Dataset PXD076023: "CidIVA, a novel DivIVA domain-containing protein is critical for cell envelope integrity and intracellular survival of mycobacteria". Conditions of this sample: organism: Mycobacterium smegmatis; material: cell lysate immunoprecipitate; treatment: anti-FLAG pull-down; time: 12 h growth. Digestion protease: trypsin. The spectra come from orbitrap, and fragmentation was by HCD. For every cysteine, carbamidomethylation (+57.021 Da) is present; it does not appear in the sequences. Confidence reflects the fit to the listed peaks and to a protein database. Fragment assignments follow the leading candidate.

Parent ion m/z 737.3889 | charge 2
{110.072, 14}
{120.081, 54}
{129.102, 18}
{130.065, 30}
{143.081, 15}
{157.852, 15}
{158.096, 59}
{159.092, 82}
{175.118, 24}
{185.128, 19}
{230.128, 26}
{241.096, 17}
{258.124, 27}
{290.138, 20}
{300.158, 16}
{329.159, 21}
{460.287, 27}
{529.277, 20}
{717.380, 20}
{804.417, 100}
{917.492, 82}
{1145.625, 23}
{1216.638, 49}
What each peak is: internal-AA 143.081, W immonium 159.092, y(1) 175.118, internal-AL 185.128, a(2) 230.128, b(2) 258.124, b(3) 329.159, y(4) 460.287, y(7) 717.380, y(8) 804.417, y(9) 917.492, y(11) 1145.625, y(12) 1216.638
Leading candidate: WAADLLSAADALTR
Match probability: 0.99
Modified residues: none | Elemental formula: C65H104N18O21 | Error: +0.6 ppm | Matched intensity: 66% | Observed mass: 1472.763 Da | Residues the ladder does not order: W1-A2, D4-L5, A8-D10, A11-T13